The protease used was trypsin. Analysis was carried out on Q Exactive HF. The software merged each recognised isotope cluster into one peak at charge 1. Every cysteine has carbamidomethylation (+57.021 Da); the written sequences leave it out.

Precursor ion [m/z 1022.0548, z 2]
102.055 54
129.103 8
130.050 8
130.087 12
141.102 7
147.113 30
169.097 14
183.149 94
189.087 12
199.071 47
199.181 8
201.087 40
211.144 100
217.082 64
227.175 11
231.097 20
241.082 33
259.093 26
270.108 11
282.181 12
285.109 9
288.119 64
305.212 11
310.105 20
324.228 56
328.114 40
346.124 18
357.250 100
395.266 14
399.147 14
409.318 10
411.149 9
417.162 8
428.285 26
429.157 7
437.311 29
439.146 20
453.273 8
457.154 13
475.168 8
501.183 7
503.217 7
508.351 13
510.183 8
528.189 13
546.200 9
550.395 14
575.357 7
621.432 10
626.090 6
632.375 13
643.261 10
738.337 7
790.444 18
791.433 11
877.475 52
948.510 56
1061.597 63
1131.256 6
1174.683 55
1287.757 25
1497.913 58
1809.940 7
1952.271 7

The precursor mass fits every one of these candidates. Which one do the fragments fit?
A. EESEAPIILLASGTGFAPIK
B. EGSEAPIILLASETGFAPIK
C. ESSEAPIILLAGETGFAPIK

A = EESEAPIILLASGTGFAPIK.

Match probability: 0.99
Ion assignments: 147.113: y1, 357.250: y3, 428.285: y4, 575.357: y5, 632.375: y6, 790.444: y8, 877.475: y9, 948.510: y10, 1061.597: y11, 1174.683: y12, 1287.757: y13, 1497.913: y15, 259.093: b2, 346.124: b3, 475.168: b4, 546.200: b5, 643.261: b6, 129.103: y1-H2O, 130.087: y1-NH3, 241.082: b2-H2O, 328.114: b3-H2O, 457.154: b4-H2O, 528.189: b5-H2O, 738.337: b7-H2O, 102.055: a1, 231.097: a2, 141.102: int. AP-CO, 169.097: int. AP, 183.149: int. PI-CO, 189.087: int. ES-CO, 199.071: int. ES-H2O, 199.181: int. II-CO, 201.087: int. EA, 211.144: int. PI, 217.082: int. ES, 227.175: int. II, 270.108: int. SEA-H2O, 282.181: int. API, 288.119: int. SEA, 324.228: int. PII, 395.266: int. APII, 417.162: int. ESEA, 437.311: int. PIIL, 550.395: int. PIILL, 621.432: int. PIILLA